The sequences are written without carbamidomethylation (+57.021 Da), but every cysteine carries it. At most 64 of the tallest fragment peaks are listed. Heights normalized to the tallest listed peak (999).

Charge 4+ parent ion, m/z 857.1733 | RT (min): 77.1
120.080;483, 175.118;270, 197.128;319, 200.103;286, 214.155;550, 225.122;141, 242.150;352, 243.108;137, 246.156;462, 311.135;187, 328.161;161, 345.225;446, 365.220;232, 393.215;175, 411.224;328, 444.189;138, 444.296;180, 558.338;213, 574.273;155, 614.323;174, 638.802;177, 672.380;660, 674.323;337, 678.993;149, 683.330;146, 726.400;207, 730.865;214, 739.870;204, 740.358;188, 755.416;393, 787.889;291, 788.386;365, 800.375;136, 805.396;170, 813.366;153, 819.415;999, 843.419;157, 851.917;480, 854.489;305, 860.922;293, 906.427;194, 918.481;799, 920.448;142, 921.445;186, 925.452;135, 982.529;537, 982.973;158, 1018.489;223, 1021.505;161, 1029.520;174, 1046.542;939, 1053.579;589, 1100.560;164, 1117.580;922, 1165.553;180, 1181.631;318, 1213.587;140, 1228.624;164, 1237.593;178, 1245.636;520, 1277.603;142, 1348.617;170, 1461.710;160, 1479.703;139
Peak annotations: y1 at 175.118, y2 at 246.156, y3 at 345.225, y4 at 444.296, y5 at 558.338, y6 at 672.380, y7 at 819.415, y8 at 918.481, y9 at 1046.542, y10 at 1117.580, y11 at 1245.636, b2 at 242.150, b12(2+) at 683.330, b13(2+) at 739.870, b15(2+) at 860.922, y7-CH4SO at 755.416, y8-CH4SO at 854.489, y9-NH3 at 1029.520, y10-CH4SO at 1053.579, y10-NH3 at 1100.560, b2-NH3 at 225.122, b4-NH3 at 411.224, b11-H2O(2+) at 638.802, b12-NH3 at 1348.617, b12-H2O(2+) at 674.323, b13-NH3 at 1461.710, b13-H2O(2+) at 730.865, b14-H2O(2+) at 787.889, b15-H2O(2+) at 851.917, b16-H2O(2+) at 925.452, b18-NH3(2+) at 1018.489, a2 at 214.155, int(AQ) at 200.103, int(NQ) at 243.108, int(AQQ) at 328.161, imm. F at 120.080, b14-H2O(2+) M+1 at 788.386
ID: QLSVEM[Oxidation]NPHLEALNQFNAQQAQVM[Oxidation]NNVVAR
Probability: 99%
Could also be: none close
Modifications: oxidation on M6 and oxidation on M24; Formula: C144H233N45O48S2; Mass error: +0.7 ppm; Share of listed intensity explained: 73%; From protein: Alveolin domain containing intermediate filament IMC7 (IMC7, S8GJM7); Residues: 231-260; Protein's organism: Toxoplasma gondii; Neutral mass: 3424.664 Da

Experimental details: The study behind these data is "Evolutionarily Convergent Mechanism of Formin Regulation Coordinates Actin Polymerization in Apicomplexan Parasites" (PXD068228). Material from Toxoplasma gondii ME49 was analysed. Conditions of this sample: strain: ME49; extract: in-gel tryptic digest. The digest was prepared with trypsin. Instrument = Orbitrap Eclipse.